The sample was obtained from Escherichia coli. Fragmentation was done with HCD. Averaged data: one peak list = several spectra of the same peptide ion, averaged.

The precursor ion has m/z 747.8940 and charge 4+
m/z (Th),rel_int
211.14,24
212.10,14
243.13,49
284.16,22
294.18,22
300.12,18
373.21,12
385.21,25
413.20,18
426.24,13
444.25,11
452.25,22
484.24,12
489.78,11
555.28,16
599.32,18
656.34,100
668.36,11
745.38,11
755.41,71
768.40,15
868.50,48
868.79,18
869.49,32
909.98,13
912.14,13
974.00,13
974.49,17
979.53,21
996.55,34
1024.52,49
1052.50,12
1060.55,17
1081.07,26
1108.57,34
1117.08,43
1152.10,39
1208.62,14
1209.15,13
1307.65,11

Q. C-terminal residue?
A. K = lysine.

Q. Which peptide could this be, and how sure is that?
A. AALESTLAAITESLKEGDAVQLVGFGTFK with a sodium ion in place of a proton (+21.982 Da) (unlocalised)
Est. probability: 99%

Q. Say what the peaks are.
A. internal LE (243.13) | y2 (294.18) | internal STLA (373.21) | b4 (385.21) | y8-NH3++ (426.24) | y4 (452.25) | y9-H2O++ (489.78) | b6-H2O (555.28) | y5 (599.32) | y6 (656.34) | b7-H2O (668.36) | y7 (755.41) | y22+++ (768.40) | y8 (868.50) | y25+++ (868.79) | y8 iso1 (869.49) | y18++ (974.00) | y18++ iso1 (974.49) | y9-NH3 (979.53) | y9 (996.55) | y19++ (1024.52) | y20++ (1081.07) | b22-H2O++ (1108.57) | y22++ (1152.10)